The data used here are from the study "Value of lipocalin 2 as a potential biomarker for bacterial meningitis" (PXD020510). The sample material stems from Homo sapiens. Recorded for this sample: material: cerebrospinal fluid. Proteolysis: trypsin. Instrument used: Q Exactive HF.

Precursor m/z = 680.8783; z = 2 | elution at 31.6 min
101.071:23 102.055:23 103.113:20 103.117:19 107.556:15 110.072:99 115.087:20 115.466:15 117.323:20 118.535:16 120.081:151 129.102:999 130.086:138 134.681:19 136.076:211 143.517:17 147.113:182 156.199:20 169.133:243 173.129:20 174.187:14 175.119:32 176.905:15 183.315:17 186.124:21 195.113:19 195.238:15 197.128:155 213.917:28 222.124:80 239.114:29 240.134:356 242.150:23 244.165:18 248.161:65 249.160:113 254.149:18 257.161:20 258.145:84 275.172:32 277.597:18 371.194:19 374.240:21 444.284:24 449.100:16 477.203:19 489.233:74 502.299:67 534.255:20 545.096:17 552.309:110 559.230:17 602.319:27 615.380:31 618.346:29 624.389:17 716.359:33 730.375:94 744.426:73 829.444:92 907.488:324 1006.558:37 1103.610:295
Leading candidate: EKPVYELQVQK
Assignment confidence: high, 99%
Error: +1.6 ppm
Cleavages seen: 9 of 10
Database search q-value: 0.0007
Neutral mass: 1359.742 Da
Order not fixed by the main ion series: E1-K2
Labelled peaks:
101.071 23 imm Q
102.055 23 a1
103.113 20 none
103.117 19 none
107.556 15 none
110.072 99 none
115.087 20 none
115.466 15 none
117.323 20 none
118.535 16 none
120.081 151 none
129.102 999 y1-18
130.086 138 y1-17
134.681 19 none
136.076 211 imm Y
143.517 17 none
147.113 182 y1
156.199 20 none
169.133 243 PV-28 internal
173.129 20 none
174.187 14 none
175.119 32 none
176.905 15 none
183.315 17 none
186.124 21 none
195.113 19 none
195.238 15 none
197.128 155 PV internal
213.917 28 none
222.124 80 none
239.114 29 none
240.134 356 b2-18
242.150 23 LQ internal
244.165 18 none
248.161 65 none
249.160 113 none
254.149 18 none
257.161 20 y2-18
258.145 84 b2
275.172 32 y2
277.597 18 none
371.194 19 ELQ internal
374.240 21 y3
444.284 24 none
449.100 16 none
477.203 19 none
489.233 74 PVYE internal
502.299 67 y4
534.255 20 YELQ internal
545.096 17 none
552.309 110 y9^2
559.230 17 none
602.319 27 PVYEL internal
615.380 31 y5
618.346 29 none
624.389 17 none
716.359 33 none
730.375 94 PVYELQ internal
744.426 73 y6
829.444 92 none
907.488 324 y7
1006.558 37 y8
1103.610 295 y9